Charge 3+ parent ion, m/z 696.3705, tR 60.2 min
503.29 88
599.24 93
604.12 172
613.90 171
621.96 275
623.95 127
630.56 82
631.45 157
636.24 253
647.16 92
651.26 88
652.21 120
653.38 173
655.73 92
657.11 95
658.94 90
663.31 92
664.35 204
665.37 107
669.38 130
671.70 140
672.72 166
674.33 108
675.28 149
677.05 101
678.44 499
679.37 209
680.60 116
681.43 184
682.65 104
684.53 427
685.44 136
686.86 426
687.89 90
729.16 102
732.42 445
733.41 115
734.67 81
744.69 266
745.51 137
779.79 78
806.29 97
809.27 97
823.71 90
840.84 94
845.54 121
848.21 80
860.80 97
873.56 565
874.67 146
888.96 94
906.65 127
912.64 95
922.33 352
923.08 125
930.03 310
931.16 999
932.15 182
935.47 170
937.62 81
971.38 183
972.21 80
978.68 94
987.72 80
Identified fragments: y4 at 503.29, b5 at 599.24, b11^2 at 621.96, y5 at 631.45, b12^2 at 678.44, b13^2 at 729.16, y6 at 732.42, y6+i at 733.41, y7 at 845.54, y15^2 at 873.56, b16^2 at 906.65, y16^2 at 931.16, y17^2 at 987.72
Best candidate: LIDEQGKLTDEITQNIEK
Certainty: very strong
Mods: none
Mass error: +4.9 ppm
Intensity explained: 33%
Bond coverage: 9 of 17
Neutral mass: 2086.090 Da
Order taken from the database: E4-Q5, G6-E11, N15-I16, E17-K18

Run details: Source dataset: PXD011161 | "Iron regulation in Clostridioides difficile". Taxon: Clostridioides difficile 050-P50-2011. Sample conditions: material: cells (cytoplasmic proteome); genotype: wild type; treatment: low iron; dose: 0.2 µM iron; time: exponential growth phase; medium: Clostridium difficile minimal medium (CDMM). The protease used was trypsin. Data were collected with CID fragmentation on LTQ Orbitrap Elite. The fragment scans are low resolution (about ±0.5 m/z).